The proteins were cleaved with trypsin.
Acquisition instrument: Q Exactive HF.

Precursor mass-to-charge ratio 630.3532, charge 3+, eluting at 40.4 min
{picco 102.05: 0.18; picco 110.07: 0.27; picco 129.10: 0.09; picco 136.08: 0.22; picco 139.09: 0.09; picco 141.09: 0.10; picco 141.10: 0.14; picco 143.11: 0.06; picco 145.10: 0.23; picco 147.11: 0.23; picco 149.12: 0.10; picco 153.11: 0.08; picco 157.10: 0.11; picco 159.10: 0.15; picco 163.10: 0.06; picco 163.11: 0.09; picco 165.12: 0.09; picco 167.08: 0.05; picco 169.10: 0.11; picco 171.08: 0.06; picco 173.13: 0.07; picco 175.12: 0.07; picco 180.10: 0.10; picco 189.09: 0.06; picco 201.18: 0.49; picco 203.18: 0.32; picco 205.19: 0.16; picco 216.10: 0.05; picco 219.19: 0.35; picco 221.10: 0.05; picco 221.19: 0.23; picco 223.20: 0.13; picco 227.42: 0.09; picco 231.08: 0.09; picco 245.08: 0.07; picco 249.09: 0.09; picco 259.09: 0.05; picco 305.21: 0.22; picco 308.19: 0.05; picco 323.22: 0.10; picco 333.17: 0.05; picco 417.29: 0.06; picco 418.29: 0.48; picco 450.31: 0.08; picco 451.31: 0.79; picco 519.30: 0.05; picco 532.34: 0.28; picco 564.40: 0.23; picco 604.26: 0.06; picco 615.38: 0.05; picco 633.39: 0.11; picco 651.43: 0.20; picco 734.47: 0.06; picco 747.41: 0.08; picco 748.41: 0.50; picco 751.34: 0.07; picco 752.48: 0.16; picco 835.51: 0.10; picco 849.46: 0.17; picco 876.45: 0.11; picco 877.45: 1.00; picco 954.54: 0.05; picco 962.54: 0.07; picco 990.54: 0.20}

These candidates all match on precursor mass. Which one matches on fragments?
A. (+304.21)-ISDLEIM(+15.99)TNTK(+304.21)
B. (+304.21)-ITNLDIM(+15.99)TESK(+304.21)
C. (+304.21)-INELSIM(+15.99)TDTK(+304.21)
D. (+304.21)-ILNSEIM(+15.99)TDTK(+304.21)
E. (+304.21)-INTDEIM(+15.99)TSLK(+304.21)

(E)
b and y ions matched: 2 for A, 3 for B, 3 for C, 2 for D and 10 for E.

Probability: 0.99
Annotated peaks: {"102.05": "imm(E)", "305.21": "intact tag", "418.29": "b1", "451.31": "y1", "532.34": "b2", "564.40": "y2", "615.38": "b3-H2O", "633.39": "b3", "651.43": "y3", "734.47": "y4-H2O", "748.41": "b4", "752.48": "y4", "835.51": "y5-CH4SO", "849.46": "a5", "877.45": "b5", "962.54": "a6", "990.54": "b6"}